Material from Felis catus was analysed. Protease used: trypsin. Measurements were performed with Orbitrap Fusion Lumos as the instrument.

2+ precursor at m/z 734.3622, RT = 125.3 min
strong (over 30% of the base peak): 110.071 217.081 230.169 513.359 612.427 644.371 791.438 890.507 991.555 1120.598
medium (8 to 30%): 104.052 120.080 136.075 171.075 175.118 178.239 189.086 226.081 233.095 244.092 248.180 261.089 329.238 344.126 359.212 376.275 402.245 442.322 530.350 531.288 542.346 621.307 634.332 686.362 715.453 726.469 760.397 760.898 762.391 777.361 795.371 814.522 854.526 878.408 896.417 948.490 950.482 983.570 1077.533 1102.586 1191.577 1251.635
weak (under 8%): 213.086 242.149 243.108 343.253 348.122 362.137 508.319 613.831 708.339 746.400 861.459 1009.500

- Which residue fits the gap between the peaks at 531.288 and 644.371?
  Gap 113.083: leucine or isoleucine (L/I), residue mass 113.084.

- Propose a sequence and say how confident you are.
  SEMETVFLENLR - 99%

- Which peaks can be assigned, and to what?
  104.052 imm(M), 120.080 imm(F), 175.118 y1, 189.086 a2, 217.081 b2, 226.081 internal-EN-H2O, 233.095 internal-EM-CO, 244.092 internal-EN, 261.089 internal-EM, 344.126 internal-MET-H2O, 348.122 b3, 362.137 internal-MET, 402.245 y3, 531.288 y4, 644.371 y5, 791.438 y6, 890.507 y7, 991.555 y8, 1102.586 y9-H2O, 1120.598 y9, 1251.635 y10

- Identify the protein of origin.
  Hydroxypyruvate isomerase (putative) (HYI, A0ABI8AF89), residues 209 to 220.